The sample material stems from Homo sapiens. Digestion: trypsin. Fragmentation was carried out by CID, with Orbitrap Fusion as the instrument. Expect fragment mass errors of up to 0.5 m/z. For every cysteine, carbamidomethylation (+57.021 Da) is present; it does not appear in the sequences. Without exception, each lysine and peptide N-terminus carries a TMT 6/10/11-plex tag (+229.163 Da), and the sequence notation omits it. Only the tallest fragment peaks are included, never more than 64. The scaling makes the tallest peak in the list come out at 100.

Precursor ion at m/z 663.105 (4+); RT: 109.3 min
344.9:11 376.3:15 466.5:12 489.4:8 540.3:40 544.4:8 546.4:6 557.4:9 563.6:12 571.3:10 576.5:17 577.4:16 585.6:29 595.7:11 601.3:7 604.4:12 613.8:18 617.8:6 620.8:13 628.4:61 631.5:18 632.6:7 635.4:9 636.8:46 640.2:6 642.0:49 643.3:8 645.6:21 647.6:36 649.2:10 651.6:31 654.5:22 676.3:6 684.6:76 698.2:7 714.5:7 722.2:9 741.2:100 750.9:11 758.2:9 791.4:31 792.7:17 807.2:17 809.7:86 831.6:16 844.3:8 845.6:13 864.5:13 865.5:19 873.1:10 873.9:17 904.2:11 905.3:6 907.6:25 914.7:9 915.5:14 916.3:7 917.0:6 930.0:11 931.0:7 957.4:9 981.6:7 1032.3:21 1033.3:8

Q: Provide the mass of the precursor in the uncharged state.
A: That works out to 2648.391 Da: (m/z − 1.00728) × 4.

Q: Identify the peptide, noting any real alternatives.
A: ANAAAYLQHLCFENEGVKR (prob. 99%)

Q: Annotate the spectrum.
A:
ion	m/z
y4^2	344.9
y6^2	466.5
y11^3 or b4-17	540.3
b4	557.4
b9^2	585.6
y8^2	604.4
b5	628.4
y3	631.5
y3+i	632.6
b10^2	642.0
y9^2	684.6
b11^2 or y16^3	722.2
y10^2	741.2
b6	791.4
y11^2	809.7
y12^2	873.9
b14^2	917.0
y13^2	930.0
b15^2	981.6